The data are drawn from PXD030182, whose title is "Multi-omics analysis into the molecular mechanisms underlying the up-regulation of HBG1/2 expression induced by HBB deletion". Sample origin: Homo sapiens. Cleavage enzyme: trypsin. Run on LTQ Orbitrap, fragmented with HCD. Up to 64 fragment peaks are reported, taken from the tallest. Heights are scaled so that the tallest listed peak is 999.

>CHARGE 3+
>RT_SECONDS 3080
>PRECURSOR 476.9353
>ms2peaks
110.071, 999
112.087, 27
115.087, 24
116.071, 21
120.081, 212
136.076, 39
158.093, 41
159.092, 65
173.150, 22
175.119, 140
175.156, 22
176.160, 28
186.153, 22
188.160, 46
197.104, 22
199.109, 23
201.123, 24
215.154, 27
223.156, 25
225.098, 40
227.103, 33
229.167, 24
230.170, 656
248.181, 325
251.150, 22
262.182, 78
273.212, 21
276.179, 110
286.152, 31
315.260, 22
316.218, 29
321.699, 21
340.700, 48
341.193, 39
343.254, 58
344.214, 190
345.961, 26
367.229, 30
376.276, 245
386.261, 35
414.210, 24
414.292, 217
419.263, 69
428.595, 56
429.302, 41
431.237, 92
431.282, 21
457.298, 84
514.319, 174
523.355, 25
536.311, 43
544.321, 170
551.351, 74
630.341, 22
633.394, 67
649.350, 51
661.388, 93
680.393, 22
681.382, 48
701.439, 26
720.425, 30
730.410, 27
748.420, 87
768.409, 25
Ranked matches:
- [TMT6plex]-NIGFSHLQQR (very strong, 99%)
Modifications: a TMT 6/10/11-plex tag on the N-terminus
Calculated monoisotopic mass: 1427.7836 Da
Explained intensity: 62%
Cleavages seen: 8 of 9
Neutral mass: 1427.784 Da
Order not fixed by the main ion series: none
Marked peaks: 175.119 [y1], 431.237 [y3], 544.321 [y4], 681.382 [y5], 341.193 [y5++], 768.409 [y6], 344.214 [b1], 457.298 [b2], 514.319 [b3], 661.388 [b4], 748.420 [b5], 158.093 [y1-NH3], 286.152 [y2-NH3], 414.210 [y3-NH3], 730.410 [b5-H2O], 316.218 [a1], 429.302 [a2], 633.394 [a4], 720.425 [a5], 197.104 [internal SH-CO], 223.156 [internal HL-CO], 225.098 [internal SH], 251.150 [internal HL], 110.071 [immonium H], 112.087 [immonium R-NH3], 120.081 [immonium F], 230.170 [intact tag]